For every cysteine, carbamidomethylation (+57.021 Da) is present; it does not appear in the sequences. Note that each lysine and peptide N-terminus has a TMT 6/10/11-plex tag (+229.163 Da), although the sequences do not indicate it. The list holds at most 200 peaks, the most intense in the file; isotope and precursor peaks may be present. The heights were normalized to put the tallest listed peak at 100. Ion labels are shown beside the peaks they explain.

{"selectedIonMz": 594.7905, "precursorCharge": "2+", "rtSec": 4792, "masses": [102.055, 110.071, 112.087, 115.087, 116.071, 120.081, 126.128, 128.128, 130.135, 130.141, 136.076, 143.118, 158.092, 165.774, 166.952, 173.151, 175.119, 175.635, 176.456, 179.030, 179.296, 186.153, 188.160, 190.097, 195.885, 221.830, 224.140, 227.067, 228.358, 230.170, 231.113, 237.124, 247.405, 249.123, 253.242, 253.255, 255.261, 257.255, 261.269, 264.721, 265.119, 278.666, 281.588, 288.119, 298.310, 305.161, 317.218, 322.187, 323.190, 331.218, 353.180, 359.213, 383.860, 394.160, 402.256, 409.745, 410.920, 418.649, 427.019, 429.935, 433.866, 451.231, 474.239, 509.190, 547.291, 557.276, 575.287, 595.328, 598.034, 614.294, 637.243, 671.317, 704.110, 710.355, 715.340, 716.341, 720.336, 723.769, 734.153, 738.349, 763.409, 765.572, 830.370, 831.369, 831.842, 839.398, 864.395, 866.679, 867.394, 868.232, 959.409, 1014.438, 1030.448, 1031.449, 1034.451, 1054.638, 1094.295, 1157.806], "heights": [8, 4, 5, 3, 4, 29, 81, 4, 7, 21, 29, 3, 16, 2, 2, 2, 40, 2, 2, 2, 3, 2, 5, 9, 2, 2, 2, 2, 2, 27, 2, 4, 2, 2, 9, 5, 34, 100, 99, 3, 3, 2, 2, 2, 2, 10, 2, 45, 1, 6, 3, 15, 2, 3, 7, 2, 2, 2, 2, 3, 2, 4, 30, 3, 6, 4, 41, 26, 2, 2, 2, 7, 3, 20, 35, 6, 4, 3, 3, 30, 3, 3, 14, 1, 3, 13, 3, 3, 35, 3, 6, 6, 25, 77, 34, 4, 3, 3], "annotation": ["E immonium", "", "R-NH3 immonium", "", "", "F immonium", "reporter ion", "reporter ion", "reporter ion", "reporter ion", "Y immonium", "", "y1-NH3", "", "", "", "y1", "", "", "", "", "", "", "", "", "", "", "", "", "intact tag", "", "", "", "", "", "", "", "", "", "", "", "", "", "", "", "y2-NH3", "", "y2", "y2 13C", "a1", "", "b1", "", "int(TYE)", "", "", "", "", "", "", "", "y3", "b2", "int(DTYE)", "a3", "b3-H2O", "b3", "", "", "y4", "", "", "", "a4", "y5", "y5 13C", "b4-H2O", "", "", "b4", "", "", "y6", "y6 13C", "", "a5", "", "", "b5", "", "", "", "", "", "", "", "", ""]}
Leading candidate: EDTYEFR
Probability correct: 99%
Mods: only the fixed ones; Calculated mass: 1187.5662 Da; Error: +0.2 ppm; Explained intensity: 51%; Cleavages seen: 6 of 6; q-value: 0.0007; Precursor neutral mass: 1187.566 Da; Residues whose order the peaks leave open: none

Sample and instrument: The analysed material came from Mytilus galloprovincialis. The proteins were cleaved with trypsin. Note that the instrument was LTQ Orbitrap Elite.